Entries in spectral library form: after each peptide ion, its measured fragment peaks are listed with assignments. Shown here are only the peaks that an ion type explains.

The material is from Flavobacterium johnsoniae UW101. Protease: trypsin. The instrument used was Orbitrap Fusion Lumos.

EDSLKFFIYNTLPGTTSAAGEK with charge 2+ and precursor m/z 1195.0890
227.065 3 b2-H2O
238.117 3 int. PGT-H2O
242.185 3 int. LK
245.075 4 b2
256.128 3 int. PGT
267.146 3 int. FF-CO
295.142 6 int. FF
314.097 16 b3-H2O
332.107 18 b3
333.175 10 y3
357.173 3 int. PGTT
404.212 13 y4
408.226 4 int. FFI
417.195 3 a4
427.180 9 b4-H2O
445.191 4 b4
475.248 9 y5
476.285 3 int. SLKF
492.243 2 int. IYNT
536.319 4 int. LKFF
558.283 3 y12-NH3 2+
562.280 11 y6
573.286 3 b5
663.326 9 y7
692.357 3 a6
702.341 18 b6-H2O
720.351 17 b6
764.376 5 y8
821.397 6 y9
839.426 3 a7
849.407 3 b7-H2O
867.419 10 b7
900.435 9 y10-H2O
918.446 100 y10
980.500 4 b8
1031.528 11 y11
1132.577 9 y12
1246.614 9 y13
1409.679 12 y14
1522.766 4 y15
1669.829 3 y16
1670.827 4 y16 isotope
Match confidence: secure, 99%

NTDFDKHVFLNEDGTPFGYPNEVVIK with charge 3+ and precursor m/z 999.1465
188.102 17 a2
198.086 7 b2-H2O
199.070 8 b2-NH3
212.102 22 int. PN
216.097 35 b2
217.133 39 int. PF-CO
237.134 9 int. HV
244.092 17 int. NE
245.127 19 int. PF
260.196 14 y2
302.149 31 int. PFG
313.113 6 b3-H2O
331.124 11 b3
341.144 58 int. PNE
343.159 5 int. NEV
359.118 7 int. NED
359.264 16 y3
375.201 5 int. FLN
440.212 63 int. PNEV
458.332 14 y4
465.212 16 int. PFGY
539.280 46 int. PNEVV
587.373 6 y5
631.839 7 y11 2+
652.364 12 int. PNEVVI
798.468 100 y7
840.360 50 b7-H2O
858.373 7 b7
929.443 10 a8
939.427 6 b8-H2O
940.418 8 b8-NH3
957.437 26 b8
961.531 14 y8
1018.552 49 y9
1104.507 15 b9
1165.619 24 y10
1217.588 13 b10
1262.670 67 y11
Match confidence: secure, 99%

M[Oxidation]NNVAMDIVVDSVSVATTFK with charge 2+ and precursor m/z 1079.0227
186.122 7 int. NV-CO
198.086 10 b2-CH4SO
214.117 8 int. NV
244.074 11 b2-H2O
245.058 15 b2-NH3
262.084 100 b2
294.180 19 y2
312.129 18 b3-CH4SO
318.110 10 int. AMD
328.160 11 int. NNV
328.185 11 int. DIV
358.116 9 b3-H2O
359.100 29 b3-NH3
360.157 10 int. MDI
376.126 98 b3
395.227 23 y3
411.196 12 b4-CH4SO
417.178 7 int. VAMD
427.253 7 int. DIVV
431.193 9 int. AMDI
447.200 37 a4
458.168 11 b4-NH3
459.225 8 int. MDIV
475.195 74 b4
496.274 43 y4
529.205 15 b5-NH3
546.231 17 b5
549.300 8 y5-H2O
567.310 58 y5
666.378 18 y6
753.410 53 y7
792.296 9 b7
852.477 13 y8
939.508 34 y9
1054.533 35 y10
1153.601 45 y11
1252.668 47 y12
1365.750 16 y13
1480.779 24 y14
1611.816 18 y15
1682.852 23 y16
Match confidence: secure, 99%

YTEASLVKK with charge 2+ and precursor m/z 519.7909
102.054 2 immonium E
129.101 23 y1-H2O
130.085 6 y1-NH3
136.075 100 immonium Y
147.112 13 y1
201.122 2 int. SL
203.102 5 int. TE-CO
213.086 2 int. TE-H2O
228.170 7 int. VK
231.097 6 int. TE
237.122 63 a2
247.107 21 b2-H2O
254.149 4 int. ASL-H2O
257.196 5 y2-H2O
265.117 26 b2
270.107 2 int. EAS-H2O
272.159 4 int. ASL
275.206 24 y2
288.118 3 int. EAS
302.134 3 int. TEA
371.227 5 int. ASLV
374.274 10 y3
376.149 9 b3-H2O
378.733 6 y7-H2O 2+
387.737 2 y7 2+
394.159 3 b3
401.201 6 int. EASL
438.262 12 y8 2+
487.358 5 y4
510.787 6 precursor-H2O 2+
574.389 17 y5
645.426 40 y6
647.300 3 b6-H2O
746.367 2 b7-H2O
756.457 14 y7-H2O
774.468 87 y7
857.505 5 y8-H2O
875.515 54 y8
Match confidence: secure, 99%

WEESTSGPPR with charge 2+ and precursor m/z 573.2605
159.091 39 immonium W
175.118 6 y1
272.171 4 y2
288.133 14 a2
316.128 20 b2
352.196 9 y3-NH3
369.223 12 y3
409.217 3 y4-NH3
426.244 23 y4
445.170 4 b3
513.275 29 y5
564.748 3 precursor-NH3 2+
614.322 21 y6
683.342 2 y7-H2O
701.353 47 y7
812.384 14 y8-H2O
830.394 100 y8
941.426 14 y9-H2O
959.436 47 y9
Match confidence: secure, 99%

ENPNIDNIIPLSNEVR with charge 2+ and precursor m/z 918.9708
175.118 11 y1
184.106 3 int. NP-CO
212.102 32 int. NP
226.081 3 b2-H2O
228.133 3 int. NI
244.092 6 b2
274.186 10 y2
324.117 3 b3-NH3
325.185 9 int. PNI
343.159 9 int. NID
437.173 5 b4-H2O
440.211 10 int. PNID
500.244 4 y4-NH3
541.261 4 int. PLSNE
550.258 4 b5-H2O
554.251 6 int. PNIDN
604.299 7 y5
667.336 6 int. PNIDNI
797.413 9 y7-NH3
814.437 100 y7
893.388 3 b8-NH3
927.519 44 y8
1040.602 12 y9
1154.646 17 y10
1251.667 3 y11-H2O
1252.641 4 y11-NH3
1269.668 32 y11
1382.750 11 y12
1496.792 3 y13
Match confidence: secure, 99%